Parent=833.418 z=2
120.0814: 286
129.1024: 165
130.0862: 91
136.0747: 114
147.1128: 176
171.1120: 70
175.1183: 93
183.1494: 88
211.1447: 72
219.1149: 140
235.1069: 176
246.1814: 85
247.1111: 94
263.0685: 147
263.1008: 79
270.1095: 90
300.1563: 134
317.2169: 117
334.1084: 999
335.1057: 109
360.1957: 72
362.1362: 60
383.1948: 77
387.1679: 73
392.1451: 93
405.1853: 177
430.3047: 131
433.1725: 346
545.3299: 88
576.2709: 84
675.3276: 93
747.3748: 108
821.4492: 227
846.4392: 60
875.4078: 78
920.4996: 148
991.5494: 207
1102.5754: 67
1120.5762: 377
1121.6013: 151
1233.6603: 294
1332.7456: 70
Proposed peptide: ADM(ox)VIEAVFEDLAVK
Posterior probability: 99%
PTMs: oxidation on M3; Chemical formula: C74H120N16O25S; Calculated monoisotopic mass: 1664.8331 Da; Bond coverage: 11 of 14; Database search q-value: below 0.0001; Protein: Trifunctional enzyme subunit alpha, mitochondrial (Hadha, Q64428); Location: 441-455; Measured neutral mass: 1664.821 Da
Fragment ions: {"imm. F": 120.0814, "y1-H2O": 129.1024, "y1-NH3": 130.0862, "y1": 147.1128, "internal-AV": 171.1120, "internal-M(ox)V-CO": 219.1149, "y2": 246.1814, "internal-M(ox)V": 247.1111, "internal-DM(ox)": 263.0685, "b3-CH4SO": 270.1095, "internal-EAV": 300.1563, "y3": 317.2169, "b3": 334.1084, "internal-M(ox)VI": 360.1957, "internal-DM(ox)V": 362.1362, "internal-FED": 392.1451, "y4": 430.3047, "b4": 433.1725, "y5": 545.3299, "y7": 821.4492, "y8": 920.4996, "y9": 991.5494, "y10-H2O": 1102.5754, "y10": 1120.5762, "y11": 1233.6603, "y12": 1332.7456}

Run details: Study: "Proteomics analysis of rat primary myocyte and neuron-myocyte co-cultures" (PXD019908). The sample analysed here came from Rattus norvegicus. The peptides come from proteins digested with trypsin. The measurements were made on Q Exactive.